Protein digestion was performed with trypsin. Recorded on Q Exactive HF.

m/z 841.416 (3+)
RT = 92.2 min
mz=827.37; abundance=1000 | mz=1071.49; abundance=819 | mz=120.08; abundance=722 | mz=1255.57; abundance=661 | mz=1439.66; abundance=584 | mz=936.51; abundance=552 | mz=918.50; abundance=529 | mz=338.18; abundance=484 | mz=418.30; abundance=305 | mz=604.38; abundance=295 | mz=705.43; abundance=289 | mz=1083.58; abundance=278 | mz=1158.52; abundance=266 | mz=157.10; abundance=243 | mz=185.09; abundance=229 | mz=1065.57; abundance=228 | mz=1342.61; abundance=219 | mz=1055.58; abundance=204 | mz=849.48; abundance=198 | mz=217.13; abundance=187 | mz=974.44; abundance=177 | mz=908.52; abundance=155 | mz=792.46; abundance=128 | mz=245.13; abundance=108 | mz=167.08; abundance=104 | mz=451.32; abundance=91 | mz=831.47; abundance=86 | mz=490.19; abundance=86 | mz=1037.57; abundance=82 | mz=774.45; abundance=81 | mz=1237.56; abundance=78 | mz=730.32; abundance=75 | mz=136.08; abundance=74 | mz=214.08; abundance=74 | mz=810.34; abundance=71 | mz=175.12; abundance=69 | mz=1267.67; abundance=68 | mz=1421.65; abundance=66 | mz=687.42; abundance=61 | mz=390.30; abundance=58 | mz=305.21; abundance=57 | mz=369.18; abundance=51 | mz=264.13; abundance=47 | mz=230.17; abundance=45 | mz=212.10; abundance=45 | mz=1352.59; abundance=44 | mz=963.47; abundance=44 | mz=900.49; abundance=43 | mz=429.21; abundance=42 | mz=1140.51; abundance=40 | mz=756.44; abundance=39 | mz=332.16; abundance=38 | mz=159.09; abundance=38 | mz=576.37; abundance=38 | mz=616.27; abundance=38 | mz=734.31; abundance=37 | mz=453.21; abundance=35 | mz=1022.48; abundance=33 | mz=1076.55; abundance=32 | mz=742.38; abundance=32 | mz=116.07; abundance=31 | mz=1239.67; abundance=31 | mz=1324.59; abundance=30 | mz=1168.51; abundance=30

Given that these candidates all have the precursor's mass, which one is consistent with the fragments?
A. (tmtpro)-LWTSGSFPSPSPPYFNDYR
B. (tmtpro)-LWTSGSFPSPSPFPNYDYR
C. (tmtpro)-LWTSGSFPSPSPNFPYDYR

B fits best.

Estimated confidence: 99%
Matched peaks:
mz,ion
175.12,y1
338.18,y2
453.21,y3
616.27,y4
730.32,y5
827.37,y6
974.44,y7
1071.49,y8
1158.52,y9
1255.57,y10
1342.61,y11
1439.66,y12
418.30,b1
604.38,b2
705.43,b3
792.46,b4
849.48,b5
936.51,b6
1083.58,b7
1267.67,b9
810.34,y6-NH3
1140.51,y9-H2O
1237.56,y10-H2O
1324.59,y11-H2O
1421.65,y12-H2O
687.42,b3-H2O
774.45,b4-H2O
831.47,b5-H2O
918.50,b6-H2O
1065.57,b7-H2O
390.30,a1
908.52,a6
1055.58,a7
1239.67,a9
157.10,int PS-CO
167.08,int PS-H2O
185.09,int PS
212.10,int PN
217.13,int FP-CO
245.13,int FP
332.16,int SFP
369.18,int PSPS
429.21,int FPSP
490.19,int PNYD
734.31,int PFPNYD
120.08,imm. F
136.08,imm. Y
159.09,imm. W
305.21,intact tag